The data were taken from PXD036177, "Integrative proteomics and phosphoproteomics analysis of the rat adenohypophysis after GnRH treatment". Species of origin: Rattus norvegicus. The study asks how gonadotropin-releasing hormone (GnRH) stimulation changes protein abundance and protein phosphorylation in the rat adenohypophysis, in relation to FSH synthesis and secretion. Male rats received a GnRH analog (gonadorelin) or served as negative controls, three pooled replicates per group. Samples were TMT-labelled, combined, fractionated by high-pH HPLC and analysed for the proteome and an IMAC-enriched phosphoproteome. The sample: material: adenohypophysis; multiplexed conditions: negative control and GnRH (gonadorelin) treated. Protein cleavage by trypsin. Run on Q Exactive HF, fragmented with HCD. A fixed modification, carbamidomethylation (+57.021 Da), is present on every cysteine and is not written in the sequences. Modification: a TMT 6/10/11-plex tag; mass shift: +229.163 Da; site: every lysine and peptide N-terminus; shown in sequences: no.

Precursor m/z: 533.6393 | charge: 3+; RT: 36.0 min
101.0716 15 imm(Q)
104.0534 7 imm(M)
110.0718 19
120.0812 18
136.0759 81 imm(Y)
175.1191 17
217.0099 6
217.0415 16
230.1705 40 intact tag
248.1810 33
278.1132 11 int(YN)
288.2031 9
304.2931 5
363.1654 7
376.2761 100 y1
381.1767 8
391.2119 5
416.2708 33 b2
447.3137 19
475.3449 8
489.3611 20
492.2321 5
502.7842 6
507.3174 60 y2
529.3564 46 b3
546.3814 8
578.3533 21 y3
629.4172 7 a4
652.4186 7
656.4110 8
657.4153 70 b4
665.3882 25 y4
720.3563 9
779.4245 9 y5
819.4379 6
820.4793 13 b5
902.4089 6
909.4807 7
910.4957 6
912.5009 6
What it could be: {"SVLQYNSAMK": "high"}
Chemical formula: C65[13C]8H121N15[15N]2O20S | Calculated monoisotopic mass: 1597.8904 Da | Precursor mass error: +3.6 ppm | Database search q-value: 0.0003 | Measured neutral mass: 1597.896 Da | Stretches of unproven order: S1-V2